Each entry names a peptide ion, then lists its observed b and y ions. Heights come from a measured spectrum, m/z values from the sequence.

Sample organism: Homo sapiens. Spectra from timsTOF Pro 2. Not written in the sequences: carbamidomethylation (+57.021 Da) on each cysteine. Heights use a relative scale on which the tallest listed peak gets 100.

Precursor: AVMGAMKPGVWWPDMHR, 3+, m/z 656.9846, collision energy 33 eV
156.593 ... 4 [y2++]
328.153 ... 60 [y5++]
345.177 ... 16 [b7++]
430.212 ... 52 [b5+]
443.218 ... 55 [y3+]
471.749 ... 78 [b10++]
558.245 ... 18 [y4+]
561.252 ... 79 [b6+]
640.803 ... 46 [y10++]
655.298 ... 100 [y5+]
657.828 ... 65 [b12++]
704.851 ... 50 [y11++]
834.400 ... 53 [y14++]
841.377 ... 47 [y6+]
897.917 ... 71 [b16++]
899.921 ... 45 [y15++]
942.490 ... 36 [b10+]
949.455 ... 27 [y16++]
1027.457 ... 50 [y7+]
1128.569 ... 43 [b11+]
1183.547 ... 17 [y9+]
1280.599 ... 47 [y10+]

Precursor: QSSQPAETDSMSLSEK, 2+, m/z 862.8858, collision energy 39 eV
276.155 ... 90 [y2+]
303.130 ... 67 [b3+]
363.187 ... 89 [y3+]
431.188 ... 56 [b4+]
476.271 ... 100 [y4+]
528.241 ... 69 [b5+]
563.304 ... 43 [y5+]
599.278 ... 73 [b6+]
728.321 ... 53 [b7+]
781.376 ... 57 [y7+]
829.369 ... 71 [b8+]
896.403 ... 41 [y8+]
997.451 ... 43 [y9+]
1126.493 ... 47 [y10+]
1294.583 ... 83 [y12+]
1509.674 ... 66 [y14+]

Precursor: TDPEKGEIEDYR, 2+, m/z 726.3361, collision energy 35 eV
338.182 ... 100 [y2+]
443.177 ... 53 [b4+]
628.294 ... 48 [b6+]
881.400 ... 36 [y7+]
1235.590 ... 51 [y10+]

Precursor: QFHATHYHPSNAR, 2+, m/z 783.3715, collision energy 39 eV
413.193 ... 69 [b3+]
484.230 ... 57 [b4+]
544.284 ... 85 [y5+]
585.278 ... 59 [b5+]
681.343 ... 66 [y6+]
722.337 ... 100 [b6+]
844.406 ... 96 [y7+]
981.465 ... 61 [y8+]
1022.459 ... 48 [b8+]
1153.550 ... 22 [y10+]
1290.609 ... 37 [y11+]

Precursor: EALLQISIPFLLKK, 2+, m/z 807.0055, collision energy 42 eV
201.087 ... 95 [b2+]
314.171 ... 52 [b3+]
388.292 ... 45 [y3+]
427.255 ... 100 [b4+]
501.376 ... 33 [y4+]
555.314 ... 30 [b5+]
668.398 ... 38 [b6+]
745.497 ... 56 [y6+]
755.430 ... 37 [b7+]
858.581 ... 32 [y7+]
868.514 ... 34 [b8+]
945.613 ... 28 [y8+]
1058.697 ... 53 [y9+]
1186.756 ... 23 [y10+]

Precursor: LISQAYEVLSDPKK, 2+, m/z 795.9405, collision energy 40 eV
372.261 ... 56 [y3+]
487.287 ... 52 [y4+]
513.303 ... 39 [b5+]
574.320 ... 84 [y5+]
687.404 ... 66 [y6+]
786.472 ... 89 [y7+]
805.409 ... 98 [b7+]
904.477 ... 29 [b8+]
915.515 ... 68 [y8+]
1017.562 ... 89 [b9+]
1078.578 ... 91 [y9+]
1149.615 ... 100 [y10+]
1219.620 ... 7 [b11+]
1277.674 ... 81 [y11+]
1364.706 ... 37 [y12+]
1444.768 ... 50 [b13+]